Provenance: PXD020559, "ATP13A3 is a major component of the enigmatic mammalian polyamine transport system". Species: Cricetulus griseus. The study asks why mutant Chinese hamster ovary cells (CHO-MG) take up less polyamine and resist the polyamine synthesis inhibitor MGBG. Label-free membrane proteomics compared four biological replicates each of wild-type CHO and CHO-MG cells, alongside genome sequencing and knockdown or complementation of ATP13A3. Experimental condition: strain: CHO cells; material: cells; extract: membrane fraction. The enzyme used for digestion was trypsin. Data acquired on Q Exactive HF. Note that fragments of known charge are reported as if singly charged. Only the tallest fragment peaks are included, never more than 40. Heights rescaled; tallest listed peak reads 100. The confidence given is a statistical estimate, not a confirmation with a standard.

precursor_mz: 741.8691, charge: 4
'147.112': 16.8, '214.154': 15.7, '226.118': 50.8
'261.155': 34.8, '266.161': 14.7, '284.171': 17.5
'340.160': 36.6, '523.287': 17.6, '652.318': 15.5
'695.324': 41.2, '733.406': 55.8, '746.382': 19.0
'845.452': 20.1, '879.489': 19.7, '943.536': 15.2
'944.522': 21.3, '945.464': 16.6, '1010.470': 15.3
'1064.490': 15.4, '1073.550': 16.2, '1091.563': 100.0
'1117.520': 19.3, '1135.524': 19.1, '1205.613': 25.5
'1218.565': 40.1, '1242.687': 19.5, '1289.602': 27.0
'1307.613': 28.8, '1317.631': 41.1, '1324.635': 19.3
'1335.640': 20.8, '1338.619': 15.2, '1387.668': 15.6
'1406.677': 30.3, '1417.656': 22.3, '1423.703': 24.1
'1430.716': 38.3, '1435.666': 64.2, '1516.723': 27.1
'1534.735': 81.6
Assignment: VPGNFHVSTHSATAQPQNPDMTHIIHK [fairly high]
PTMs: none; Chemical formula: C129H198N40O39S; Matched intensity: 51%; Bond coverage: 9 of 26; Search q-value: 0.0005
Peak labels: y(1) 147.112 | y(2) 284.171 | y(7) 879.489 | y(9) 1091.563 | y(10) 1205.613 | y(12) 1430.716 | b(6) 652.318 | b(13) 1335.640 | b(14) 1406.677 | b(15) 1534.735 | y(2)-H2O 266.161 | y(9)-H2O 1073.550 | b(13)-H2O 1317.631 | b(14)-NH3 2+ 695.324 | b(15)-H2O 1516.723 | internal QP 226.118 | internal PQN 340.160